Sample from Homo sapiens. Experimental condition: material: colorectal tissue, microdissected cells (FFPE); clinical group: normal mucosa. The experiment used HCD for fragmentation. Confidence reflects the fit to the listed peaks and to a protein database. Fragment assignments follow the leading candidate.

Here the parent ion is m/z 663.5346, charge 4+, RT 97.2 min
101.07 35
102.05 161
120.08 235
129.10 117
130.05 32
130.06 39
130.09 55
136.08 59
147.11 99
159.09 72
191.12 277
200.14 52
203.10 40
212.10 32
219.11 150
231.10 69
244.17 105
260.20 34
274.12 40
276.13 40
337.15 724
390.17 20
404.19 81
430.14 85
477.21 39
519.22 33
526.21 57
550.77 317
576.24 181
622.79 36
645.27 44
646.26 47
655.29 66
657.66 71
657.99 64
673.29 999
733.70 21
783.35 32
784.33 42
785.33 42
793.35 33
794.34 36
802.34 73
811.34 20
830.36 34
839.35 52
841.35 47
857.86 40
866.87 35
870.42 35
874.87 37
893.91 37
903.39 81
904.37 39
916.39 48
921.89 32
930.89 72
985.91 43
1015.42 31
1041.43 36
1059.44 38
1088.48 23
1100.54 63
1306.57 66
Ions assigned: 101.07 immonium Q, 102.05 immonium E, 120.08 immonium F, 129.10 y1-H2O, 130.09 y1-NH3, 147.11 y1, 159.09 immonium W, 191.12 a2, 203.10 int(ET-CO), 219.11 b2, 231.10 int(ET), 244.17 y2, 274.12 int(SW), 276.13 b3, 337.15 y6++, 390.17 b4, 404.19 y3, 430.14 int(PGDC(cam)), 477.21 b5, 519.22 y4, 576.24 y5, 645.27 b6-H2O, 646.26 b6-NH3, 655.29 y6-H2O, 673.29 y6, 784.33 y7-H2O, 785.33 y7-H2O isotope, 802.34 y7, 839.35 b15++, 857.86 y16-NH3++, 874.87 b16++, 903.39 y8, 916.39 b17-H2O++, 921.89 y17-H2O++, 930.89 y17++, 985.91 y18-H2O++, 1306.57 b11
Candidate sequences:
#1 AFGNSWQEETRPGC(cam)GATEPGDC(cam)PK (confidence 99%)
PTMs: carbamidomethylation on C14 and carbamidomethylation on C22
Elemental formula: C110H163N33O40S2
Calculated mass: 2650.1176 Da
Mass error: -3.1 ppm
Bonds covered: 15 of 23
Measured neutral mass: 2650.109 Da